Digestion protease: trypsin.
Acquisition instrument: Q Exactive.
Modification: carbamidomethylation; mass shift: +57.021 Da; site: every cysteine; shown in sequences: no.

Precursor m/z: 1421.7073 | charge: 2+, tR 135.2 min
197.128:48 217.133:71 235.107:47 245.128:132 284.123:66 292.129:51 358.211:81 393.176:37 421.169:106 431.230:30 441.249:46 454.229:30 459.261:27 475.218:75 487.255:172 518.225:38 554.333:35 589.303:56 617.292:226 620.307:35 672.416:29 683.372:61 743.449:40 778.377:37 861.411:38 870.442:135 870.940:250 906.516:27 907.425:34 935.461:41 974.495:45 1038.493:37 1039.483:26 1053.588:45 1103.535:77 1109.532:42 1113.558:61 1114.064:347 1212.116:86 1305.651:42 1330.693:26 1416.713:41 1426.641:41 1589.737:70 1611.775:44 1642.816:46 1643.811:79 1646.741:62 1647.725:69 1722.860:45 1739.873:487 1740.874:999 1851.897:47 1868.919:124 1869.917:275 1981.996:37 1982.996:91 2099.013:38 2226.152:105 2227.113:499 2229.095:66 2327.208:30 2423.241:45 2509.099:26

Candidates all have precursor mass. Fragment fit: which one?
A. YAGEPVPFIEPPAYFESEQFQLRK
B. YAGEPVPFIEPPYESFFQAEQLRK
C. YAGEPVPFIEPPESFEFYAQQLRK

Answer: C

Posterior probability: 99%
Peaks accounted for: y5 at 672.416, y6 at 743.449, y7 at 906.516, y8 at 1053.588, y11 at 1416.713, y13 at 1642.816, y14 at 1739.873, y14++ at 870.442, y15 at 1868.919, y16 at 1981.996, y18 at 2226.152, y18++ at 1113.558, b2 at 235.107, b3 at 292.129, b4 at 421.169, b5 at 518.225, b6 at 617.292, b8 at 861.411, b9 at 974.495, b10 at 1103.535, y14-NH3 at 1722.860, y15-NH3 at 1851.897, a4 at 393.176, internal GEP at 284.123, internal PFI at 358.211, internal PVPF at 441.249, internal PFIE at 487.255, internal PVPFI at 554.333, internal PVPFIE at 683.372, y14++ isotope at 870.940, y13 isotope at 1643.811, y14 isotope at 1740.874, y15 isotope at 1869.917